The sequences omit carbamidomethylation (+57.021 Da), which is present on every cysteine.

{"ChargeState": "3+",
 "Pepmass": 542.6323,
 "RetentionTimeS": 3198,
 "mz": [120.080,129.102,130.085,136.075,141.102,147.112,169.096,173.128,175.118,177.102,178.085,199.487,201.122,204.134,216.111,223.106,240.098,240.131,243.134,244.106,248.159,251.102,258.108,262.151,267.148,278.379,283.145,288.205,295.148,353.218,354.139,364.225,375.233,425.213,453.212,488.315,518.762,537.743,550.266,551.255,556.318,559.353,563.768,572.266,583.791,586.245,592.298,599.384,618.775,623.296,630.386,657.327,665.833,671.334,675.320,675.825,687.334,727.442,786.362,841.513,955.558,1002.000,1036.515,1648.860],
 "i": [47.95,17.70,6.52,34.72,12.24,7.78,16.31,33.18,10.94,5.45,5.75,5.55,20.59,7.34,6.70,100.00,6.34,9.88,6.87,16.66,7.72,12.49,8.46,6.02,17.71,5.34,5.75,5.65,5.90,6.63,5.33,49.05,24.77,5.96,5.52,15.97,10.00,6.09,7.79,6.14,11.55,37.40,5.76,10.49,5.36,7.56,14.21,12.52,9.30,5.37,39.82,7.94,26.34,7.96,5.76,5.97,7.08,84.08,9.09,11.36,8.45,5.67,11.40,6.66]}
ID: SIEQNVDLPAALLSR
Match probability: 0.99
Mods: none
Formula: C70H120N20O24
Error: -2.1 ppm
From protein: DNA replication licensing factor MCM7 (mcm-7, O16297)
Order not fixed by the main ion series: S1-I2, E3-N5
Ions assigned:
| m/z | ion |
|---|---|
| 175.12 | y1 +R |
| 262.15 | y2 +S |
| 375.23 | y3 +L |
| 488.32 | y4 +L |
| 559.35 | y5 +A |
| 630.39 | y6 +A |
| 727.44 | y7 +P |
| 364.23 | y7++ |
| 955.56 | y9 +DL |
| 201.12 | b2 +SI |
| 572.27 | b5 +EQN |
| 671.33 | b6 +V |
| 786.36 | b7 +D |
| 173.13 | a2 |
| 240.13 | int(PAA) |
| 353.22 | int(LPAA) |

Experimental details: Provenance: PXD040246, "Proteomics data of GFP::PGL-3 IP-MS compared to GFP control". The sample analysed here came from Caenorhabditis elegans. Cleaved with trypsin. For these measurements the instrument was Orbitrap Exploris 480 and fragmentation was done by HCD.